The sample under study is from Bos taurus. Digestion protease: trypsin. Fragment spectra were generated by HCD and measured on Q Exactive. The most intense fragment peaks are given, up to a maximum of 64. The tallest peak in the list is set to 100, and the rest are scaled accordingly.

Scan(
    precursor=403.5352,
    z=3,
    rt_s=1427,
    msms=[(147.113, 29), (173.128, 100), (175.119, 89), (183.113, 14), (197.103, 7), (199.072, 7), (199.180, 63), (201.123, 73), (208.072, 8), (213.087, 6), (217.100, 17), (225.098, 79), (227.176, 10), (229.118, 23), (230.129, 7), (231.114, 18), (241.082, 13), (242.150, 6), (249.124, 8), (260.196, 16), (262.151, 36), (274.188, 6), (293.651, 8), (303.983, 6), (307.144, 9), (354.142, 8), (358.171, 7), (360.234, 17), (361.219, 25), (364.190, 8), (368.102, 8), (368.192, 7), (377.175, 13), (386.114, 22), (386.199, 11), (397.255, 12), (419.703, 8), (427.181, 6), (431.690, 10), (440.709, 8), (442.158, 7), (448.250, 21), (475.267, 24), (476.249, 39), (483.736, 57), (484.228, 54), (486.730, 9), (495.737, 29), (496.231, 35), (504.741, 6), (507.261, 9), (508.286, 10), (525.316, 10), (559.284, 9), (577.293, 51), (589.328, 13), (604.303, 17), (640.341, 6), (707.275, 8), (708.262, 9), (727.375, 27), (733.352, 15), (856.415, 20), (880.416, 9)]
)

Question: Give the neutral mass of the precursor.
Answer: 1207.584 Da; that is (m/z − 1.00728) times 3.

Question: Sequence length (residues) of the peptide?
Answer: The peptide is 10 residues long.

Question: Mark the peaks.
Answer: y1 147.113, a2 173.128, b2-H2O 183.113, b2 201.123, y5-H2O++ 293.651, y6-H2O++ 358.171, y3 360.234, y7++ 440.709, y4 475.267, b4 476.249, y8-H2O++ 495.737, y8-NH3++ 496.231, y8++ 504.741, y5 604.303, y6 733.352, y7 880.416

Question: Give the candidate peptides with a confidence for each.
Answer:
1. TVQFEEN(deam)GRK - probable, 95%